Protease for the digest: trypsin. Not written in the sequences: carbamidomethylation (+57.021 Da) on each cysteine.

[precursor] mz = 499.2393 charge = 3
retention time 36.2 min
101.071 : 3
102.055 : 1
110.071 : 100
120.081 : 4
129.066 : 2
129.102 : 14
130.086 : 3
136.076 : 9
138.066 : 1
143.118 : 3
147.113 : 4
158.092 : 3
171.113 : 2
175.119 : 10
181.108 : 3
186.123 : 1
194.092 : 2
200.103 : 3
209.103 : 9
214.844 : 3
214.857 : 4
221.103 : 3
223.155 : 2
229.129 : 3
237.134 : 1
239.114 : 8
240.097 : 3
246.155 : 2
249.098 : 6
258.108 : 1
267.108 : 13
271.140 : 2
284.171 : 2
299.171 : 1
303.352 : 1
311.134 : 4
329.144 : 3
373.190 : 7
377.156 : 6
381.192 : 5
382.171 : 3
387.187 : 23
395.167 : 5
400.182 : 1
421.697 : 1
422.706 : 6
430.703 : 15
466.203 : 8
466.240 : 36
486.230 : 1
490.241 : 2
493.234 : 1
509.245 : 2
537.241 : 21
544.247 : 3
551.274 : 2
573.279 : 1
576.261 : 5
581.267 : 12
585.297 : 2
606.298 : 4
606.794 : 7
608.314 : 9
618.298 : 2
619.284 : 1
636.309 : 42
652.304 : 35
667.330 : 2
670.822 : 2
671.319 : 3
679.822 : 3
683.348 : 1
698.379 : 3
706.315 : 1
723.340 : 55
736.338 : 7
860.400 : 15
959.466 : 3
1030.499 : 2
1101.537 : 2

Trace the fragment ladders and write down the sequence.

Precursor m/z 499.2393 at 3+ works out to 1494.696 Da neutral mass.

y ladder from the C-terminus, baseline water + proton = 19.018:
y1 175.119: +156.101 = R
y? 466.240: +291.121 = a gap that fits Q + Y (order open)
y? 581.267: +115.027 = D
y? 652.304: +71.037 = A
y? 723.340: +71.036 = A
y? 860.400: +137.060 = H
y? 959.466: +99.066 = V
y? 1030.499: +71.033 = A
y? 1101.537: +71.038 = A
End of the y ladder to MH+: 394.17 = a gap that this step does not resolve

Starting from a proton (1.007), the b series reads from the N-terminus:
b2 267.108: +266.101 = a gap that fits E + H (order open)
b3 395.167: +128.059 = Q
b4 466.203: +71.036 = A
b5 537.241: +71.038 = A
b6 636.309: +99.068 = V

Result: {266.101}QAAVHAAD{291.121}R, incomplete where a mass is shown.

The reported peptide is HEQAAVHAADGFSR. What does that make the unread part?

HE weighs 266.102, for the gap of 266.101.
GFS weighs 291.122, for the gap of 291.121.
The peptide's calculated mass is 1494.696 Da.

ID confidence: 0.99
Fragment ions: y1 175.119; y4 466.240; y5 581.267; y6 652.304; y7 723.340; y8 860.400; y8^2 430.703; y9 959.466; y10 1030.499; y11 1101.537; y11^2 551.274; y13^2 679.822; b2 267.108; b3 395.167; b4 466.203; b5 537.241; b6 636.309; b7^2 387.187; b8^2 422.706; b11^2 544.247; y1-NH3 158.092; y7-NH3 706.315; y8-H2O^2 421.697; y12-H2O^2 606.298; y12-NH3^2 606.794; y13-H2O^2 670.822; b2-H2O 249.098; b3-H2O 377.156; b6-H2O 618.298; b6-NH3 619.284; a2 239.114; a5 509.245; a6 608.314; precursor-H2O^3 493.234; AV-CO internal 143.118; AV internal 171.113; HA-CO internal 181.108; QA internal 200.103; HA internal 209.103; VH internal 237.134; EQ-H2O internal 240.097; EQ internal 258.108; QAA internal 271.140; EQA-H2O internal 311.134; EQA internal 329.144; EQAA internal 400.182; Imm-Q 101.071; Imm-E 102.055; Imm-H 110.071; Imm-F 120.081; y13-H2O^2 isotope 671.319